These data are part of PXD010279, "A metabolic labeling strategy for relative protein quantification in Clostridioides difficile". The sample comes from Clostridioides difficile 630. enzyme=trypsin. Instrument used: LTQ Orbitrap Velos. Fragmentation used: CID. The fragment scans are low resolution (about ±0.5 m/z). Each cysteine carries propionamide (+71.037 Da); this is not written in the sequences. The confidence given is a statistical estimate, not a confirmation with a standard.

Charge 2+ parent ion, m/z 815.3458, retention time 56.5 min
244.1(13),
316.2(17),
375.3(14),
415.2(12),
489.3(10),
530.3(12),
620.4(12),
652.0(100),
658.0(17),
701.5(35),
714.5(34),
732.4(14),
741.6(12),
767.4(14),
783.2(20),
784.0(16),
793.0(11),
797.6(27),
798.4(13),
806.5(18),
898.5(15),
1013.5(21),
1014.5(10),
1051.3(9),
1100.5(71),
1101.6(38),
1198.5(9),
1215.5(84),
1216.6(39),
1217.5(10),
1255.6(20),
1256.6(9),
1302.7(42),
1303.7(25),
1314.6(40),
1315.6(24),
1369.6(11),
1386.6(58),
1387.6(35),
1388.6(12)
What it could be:
  MAIVDSDMM[+15.9949]MNMPK [highly likely, 90%]
  MAIVDSDMMM[+15.9949]NMPK [less likely, 5%]
These differ only in where the modification sits.
PTMs: oxidation on M9 | Chemical formula: C65H112N16O22S5 | Explained intensity: 67% | Cleavages seen: 11 of 13 | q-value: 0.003 | Protein: Aldehyde-alcohol dehydrogenase (adhE1, Q184F6) | Protein's organism: Clostridioides difficile | Precursor neutral mass: 1628.677 Da
Annotated peaks, taking the likeliest candidate:
1215.5  y10
1100.5  y9
1386.6  b12
1314.6  y11
1216.6  y10 13C
1101.6  y9 13C
1387.6  b12 13C
714.5  y12^2+
1315.6  y11 13C
1013.5  y8
1255.6  b11
806.5  p-H2O^2+
658.0  y11^2+
316.2  b3
898.5  y7
732.4  b7
767.4  y6
375.3  y3
244.1  y2
530.3  b5
620.4  y5
415.2  b4
1369.6  b12-NH3
1014.5  y8 13C
489.3  y4
1256.6  b11 13C
1198.5  y10-NH3